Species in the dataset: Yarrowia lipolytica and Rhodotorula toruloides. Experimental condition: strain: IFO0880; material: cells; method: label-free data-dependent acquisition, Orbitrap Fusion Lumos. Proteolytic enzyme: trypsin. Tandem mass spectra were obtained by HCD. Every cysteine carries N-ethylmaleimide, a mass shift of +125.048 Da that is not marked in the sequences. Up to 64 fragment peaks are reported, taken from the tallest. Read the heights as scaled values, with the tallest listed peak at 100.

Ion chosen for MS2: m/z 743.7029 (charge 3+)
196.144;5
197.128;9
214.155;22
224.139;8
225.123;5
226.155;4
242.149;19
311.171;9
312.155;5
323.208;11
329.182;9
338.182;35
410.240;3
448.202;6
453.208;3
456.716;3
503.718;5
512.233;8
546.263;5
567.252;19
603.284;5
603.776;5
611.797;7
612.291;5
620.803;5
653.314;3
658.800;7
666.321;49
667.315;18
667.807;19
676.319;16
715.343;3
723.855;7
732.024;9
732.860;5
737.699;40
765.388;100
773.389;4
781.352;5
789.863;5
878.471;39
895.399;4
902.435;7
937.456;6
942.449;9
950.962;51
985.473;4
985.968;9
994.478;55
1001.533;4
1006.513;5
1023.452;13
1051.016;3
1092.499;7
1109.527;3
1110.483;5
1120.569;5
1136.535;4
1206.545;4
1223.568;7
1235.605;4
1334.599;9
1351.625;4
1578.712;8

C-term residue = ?
Arginine (R)

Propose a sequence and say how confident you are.
QLSPPKPDMDNQIVVNDYR
Assignment confidence: 0.99

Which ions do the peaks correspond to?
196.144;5 unassigned
197.128;9 unassigned
214.155;22 a2
224.139;8 b2-H2O
225.123;5 b2-NH3
226.155;4 internal PK
242.149;19 b2
311.171;9 b3-H2O
312.155;5 b3-NH3
323.208;11 internal PPK
329.182;9 b3
338.182;35 y2
410.240;3 internal SPPK
448.202;6 unassigned
453.208;3 y3
456.716;3 unassigned
503.718;5 unassigned
512.233;8 unassigned
546.263;5 b10-H2O²⁺
567.252;19 y4
603.284;5 b11-H2O²⁺
603.776;5 b11-NH3²⁺
611.797;7 unassigned
612.291;5 b11²⁺
620.803;5 unassigned
653.314;3 unassigned
658.800;7 unassigned
666.321;49 y5
667.315;18 b12-H2O²⁺
667.807;19 b12-NH3²⁺
676.319;16 b12²⁺
715.343;3 unassigned
723.855;7 b13-H2O²⁺
732.024;9 unassigned
732.860;5 b13²⁺
737.699;40 precursor-H2O³⁺
765.388;100 y6
773.389;4 b14-H2O²⁺
781.352;5 y13-NH3²⁺
789.863;5 y13²⁺
878.471;39 y7
895.399;4 unassigned
902.435;7 y15²⁺
937.456;6 b17-H2O²⁺
942.449;9 y16-NH3²⁺
950.962;51 y16²⁺
985.473;4 y17-H2O²⁺
985.968;9 y17-NH3²⁺
994.478;55 y17²⁺
1001.533;4 unassigned
1006.513;5 unassigned
1023.452;13 unassigned
1051.016;3 y18²⁺
1092.499;7 b10-NH3
1109.527;3 b10
1110.483;5 unassigned
1120.569;5 y9
1136.535;4 unassigned
1206.545;4 b11-NH3
1223.568;7 b11
1235.605;4 y10
1334.599;9 b12-NH3
1351.625;4 b12
1578.712;8 y13

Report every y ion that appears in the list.
y2, y3, y4, y5, y6, y7, y9, y10, y13, y15, y16, y17 and y18.

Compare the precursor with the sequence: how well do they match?
m/z calculated: 743.7038. Resulting error: -1.2 ppm.

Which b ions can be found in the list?
b2, b3, b10, b11, b12 and b13.

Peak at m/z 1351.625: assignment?
The ion observed at m/z 1351.625 is b12. It represents the first 12 residues (QLSPPKPDMDNQ), charge 1+.